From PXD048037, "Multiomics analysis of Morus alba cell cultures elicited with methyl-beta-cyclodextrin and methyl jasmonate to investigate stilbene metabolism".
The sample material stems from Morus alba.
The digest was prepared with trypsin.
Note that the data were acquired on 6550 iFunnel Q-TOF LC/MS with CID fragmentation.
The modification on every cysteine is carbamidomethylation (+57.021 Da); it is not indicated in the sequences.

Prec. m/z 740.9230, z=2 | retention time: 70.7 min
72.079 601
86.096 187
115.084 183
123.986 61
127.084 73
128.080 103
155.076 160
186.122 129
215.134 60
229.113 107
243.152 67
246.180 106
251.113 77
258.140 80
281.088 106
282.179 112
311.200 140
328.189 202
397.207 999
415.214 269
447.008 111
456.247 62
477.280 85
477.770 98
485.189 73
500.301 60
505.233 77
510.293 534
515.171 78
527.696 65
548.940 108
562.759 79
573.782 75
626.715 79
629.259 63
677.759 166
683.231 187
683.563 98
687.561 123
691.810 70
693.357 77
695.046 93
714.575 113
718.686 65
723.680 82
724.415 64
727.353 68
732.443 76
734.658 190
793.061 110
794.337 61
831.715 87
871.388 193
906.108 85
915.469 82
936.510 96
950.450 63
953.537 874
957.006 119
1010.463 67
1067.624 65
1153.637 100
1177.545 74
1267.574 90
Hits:
1) [Formyl]-TVVSIPNGPSALAVK [40%]
Neutral mass: 1479.831 Da
Ion assignments:
72.079: imm. V
86.096: imm. L/I
246.180: y2
328.189: b3
397.207: b4-H2O
415.214: b4
477.280: y10^2
510.293: b5-H2O
936.510: y10-NH3
953.537: y10
1153.637: y12